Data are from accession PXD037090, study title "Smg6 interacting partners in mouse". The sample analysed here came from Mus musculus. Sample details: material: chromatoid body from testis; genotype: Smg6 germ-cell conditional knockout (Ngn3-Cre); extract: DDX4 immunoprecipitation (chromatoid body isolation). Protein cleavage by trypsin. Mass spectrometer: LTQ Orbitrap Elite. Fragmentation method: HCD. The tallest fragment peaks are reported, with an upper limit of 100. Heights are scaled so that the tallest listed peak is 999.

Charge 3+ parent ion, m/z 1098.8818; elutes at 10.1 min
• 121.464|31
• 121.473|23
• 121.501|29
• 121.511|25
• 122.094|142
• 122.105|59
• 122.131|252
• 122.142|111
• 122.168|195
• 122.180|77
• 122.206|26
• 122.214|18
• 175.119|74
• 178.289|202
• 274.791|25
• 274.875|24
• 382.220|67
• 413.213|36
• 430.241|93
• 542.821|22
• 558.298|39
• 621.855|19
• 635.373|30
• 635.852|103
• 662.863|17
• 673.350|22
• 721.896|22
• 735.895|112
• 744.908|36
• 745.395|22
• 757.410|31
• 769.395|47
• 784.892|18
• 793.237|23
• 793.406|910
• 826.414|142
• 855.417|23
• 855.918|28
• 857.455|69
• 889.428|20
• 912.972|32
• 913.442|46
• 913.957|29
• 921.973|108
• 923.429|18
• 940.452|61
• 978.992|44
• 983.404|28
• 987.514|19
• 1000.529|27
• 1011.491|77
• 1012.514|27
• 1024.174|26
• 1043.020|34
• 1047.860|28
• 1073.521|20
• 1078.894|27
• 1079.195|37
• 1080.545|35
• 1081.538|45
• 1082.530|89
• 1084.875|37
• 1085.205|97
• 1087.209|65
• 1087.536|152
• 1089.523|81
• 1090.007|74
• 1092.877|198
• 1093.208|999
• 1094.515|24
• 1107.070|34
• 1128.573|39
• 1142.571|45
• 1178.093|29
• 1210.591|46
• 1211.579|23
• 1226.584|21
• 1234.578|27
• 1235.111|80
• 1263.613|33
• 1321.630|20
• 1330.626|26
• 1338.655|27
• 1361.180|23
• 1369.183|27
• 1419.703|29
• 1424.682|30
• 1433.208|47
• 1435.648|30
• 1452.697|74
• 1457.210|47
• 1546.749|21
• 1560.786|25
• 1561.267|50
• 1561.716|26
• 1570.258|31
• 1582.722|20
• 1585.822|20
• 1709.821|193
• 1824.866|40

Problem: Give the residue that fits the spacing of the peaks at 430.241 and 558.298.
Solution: The match is glutamine (Q): gap 128.057, residue mass 128.059.

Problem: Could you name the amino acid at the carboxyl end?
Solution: R = arginine.

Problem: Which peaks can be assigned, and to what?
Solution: 175.12 = y1 | 382.22 = b4 | 413.21 = y4-NH3 | 430.24 = y4 | 542.82 = b11++ | 558.30 = y5 | 635.37 = b6 | 635.85 = b13++ | 662.86 = b14-NH3++ | 735.90 = b15++ | 769.40 = y7 | 784.89 = b16-NH3++ | 793.41 = b16++ | 826.41 = y8 | 855.42 = y16++ | 855.92 = y16++ 13C | 857.46 = b17++ | 912.97 = b18-H2O++ | 921.97 = b18++ | 923.43 = y9-NH3 | 940.45 = y9 | 978.99 = b19++ | 1011.49 = y10 | 1043.02 = b20++ | 1082.53 = y11 | 1092.88 = p-H2O+++ | 1093.21 = p-NH3+++ | 1142.57 = b22++ | 1178.09 = b23++ | 1210.59 = y12 | 1235.11 = b24++ | 1263.61 = b25++ | 1321.63 = y13-NH3 | 1330.63 = y26++ | 1338.66 = y13 | 1369.18 = b27++ | 1424.68 = b28-NH3++ | 1433.21 = b28++ | 1435.65 = y14-NH3 | 1452.70 = y14 | 1457.21 = y28++ | 1585.82 = b16 | 1709.82 = y16 | 1824.87 = y17

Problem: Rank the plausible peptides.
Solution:
1. GPARPRPAPAIGEAEDKENQQAANGPNQPSAR, confident, 99%

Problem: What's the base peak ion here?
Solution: The peak at m/z 1093.208 is p-NH3+++: the whole peptide after loss of ammonia.

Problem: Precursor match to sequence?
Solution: The m/z should be 1098.8823 in theory, so the error is -0.4 ppm.

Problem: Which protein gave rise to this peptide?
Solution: Y-box-binding protein 3 (Ybx3, Q9JKB3), residues 284 to 315; number of other genes with the same peptide: 1.

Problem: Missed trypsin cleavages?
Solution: 1 missed: after K17.